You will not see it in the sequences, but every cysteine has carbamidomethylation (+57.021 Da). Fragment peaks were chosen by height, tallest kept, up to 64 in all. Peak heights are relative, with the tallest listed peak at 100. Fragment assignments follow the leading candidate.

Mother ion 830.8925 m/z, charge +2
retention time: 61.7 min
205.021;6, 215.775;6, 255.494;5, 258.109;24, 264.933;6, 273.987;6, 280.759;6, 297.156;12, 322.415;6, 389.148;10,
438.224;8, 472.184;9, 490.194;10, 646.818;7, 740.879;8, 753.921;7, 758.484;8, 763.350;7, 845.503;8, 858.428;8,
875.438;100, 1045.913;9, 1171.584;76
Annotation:
| m/z | ion |
|---|---|
| 258.109 | b2 |
| 297.156 | int(PAQ) |
| 389.148 | b3 |
| 438.224 | y8 2+ |
| 472.184 | b4-H2O |
| 490.194 | b4 |
| 875.438 | y8 |
| 1171.584 | y11 |
Leading candidate: QEMTPAQPPGSSFQR 90%
Mass error: +1.8 ppm; Bonds covered: 4 of 14; Protein's organism: Mus musculus

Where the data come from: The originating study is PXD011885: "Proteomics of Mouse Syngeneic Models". Biological source: Mus musculus. Sample conditions: strain: MC38; tumor type: colorectal cancer; extract: membrane-enriched fraction. Proteolytic enzyme: trypsin. Peptides were fragmented with HCD and the spectra were recorded on Q Exactive.